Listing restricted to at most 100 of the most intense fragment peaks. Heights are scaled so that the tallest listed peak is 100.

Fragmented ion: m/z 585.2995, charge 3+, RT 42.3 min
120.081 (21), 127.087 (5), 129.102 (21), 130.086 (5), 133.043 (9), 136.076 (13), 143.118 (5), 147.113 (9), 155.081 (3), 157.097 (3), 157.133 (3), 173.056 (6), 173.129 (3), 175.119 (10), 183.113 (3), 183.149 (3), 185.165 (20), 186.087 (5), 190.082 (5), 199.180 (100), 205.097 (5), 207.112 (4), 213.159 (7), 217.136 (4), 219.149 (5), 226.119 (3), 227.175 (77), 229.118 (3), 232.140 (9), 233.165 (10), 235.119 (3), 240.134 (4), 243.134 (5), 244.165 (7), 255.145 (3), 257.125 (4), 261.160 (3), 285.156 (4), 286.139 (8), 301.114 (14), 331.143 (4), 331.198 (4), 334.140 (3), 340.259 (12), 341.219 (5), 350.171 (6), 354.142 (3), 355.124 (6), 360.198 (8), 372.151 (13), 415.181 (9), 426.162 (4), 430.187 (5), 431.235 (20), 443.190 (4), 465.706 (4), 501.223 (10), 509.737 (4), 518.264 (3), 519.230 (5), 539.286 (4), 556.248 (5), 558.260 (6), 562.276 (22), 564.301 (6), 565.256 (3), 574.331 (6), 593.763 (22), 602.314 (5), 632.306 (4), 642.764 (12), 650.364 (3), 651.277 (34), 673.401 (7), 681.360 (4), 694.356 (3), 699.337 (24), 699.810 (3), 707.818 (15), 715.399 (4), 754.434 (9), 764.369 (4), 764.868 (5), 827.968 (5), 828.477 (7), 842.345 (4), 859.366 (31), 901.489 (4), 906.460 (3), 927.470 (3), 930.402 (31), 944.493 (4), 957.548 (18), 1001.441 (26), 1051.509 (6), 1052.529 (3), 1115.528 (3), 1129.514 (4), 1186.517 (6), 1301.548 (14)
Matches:
#1 LLLLN[Deamidated]GQAAC[Carbamidomethyl]HMAQGR (99%)
Calculated monoisotopic mass: 1752.8763 Da | Bonds covered: 14 of 15 | Protein's organism: Homo sapiens | Observed mass: 1752.877 Da | Residues whose order the peaks leave open: none
Assigned peaks: Imm-C(cam) = 133.043, int. N[Deamidated]G = 173.056, y1 = 175.119, int. GQ = 186.087, a2 = 199.180, b2 = 227.175, int. LN[Deamidated] = 229.118, y2 = 232.140, int. GQA = 257.125, int. LN[Deamidated]G = 286.139, int. N[Deamidated]GQ = 301.114, int. MAQ = 331.143, b3 = 340.259, y6²⁺ = 350.171, y3 = 360.198, int. N[Deamidated]GQA = 372.151, y7²⁺ = 430.187, y4 = 431.235, y8²⁺ = 465.706, y9²⁺ = 501.223, y5 = 562.276, y10²⁺ = 565.256, y11²⁺ = 593.763, y12-NH3²⁺ = 642.764, y12²⁺ = 651.277, y6 = 699.337, y13²⁺ = 707.818, y7-NH3 = 842.345, y7 = 859.366, y8 = 930.402, y9 = 1001.441, y11 = 1186.517, y12 = 1301.548

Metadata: The biological material was derived from Homo sapiens. Sample details: clinical group: histologically normal; time: adult; material: monocytes; extract: basic reversed-phase peptide fractionation; method: basic reversed-phase fractionation, LTQ Orbitrap Elite; fraction: 05. Which fragmentation method? HCD.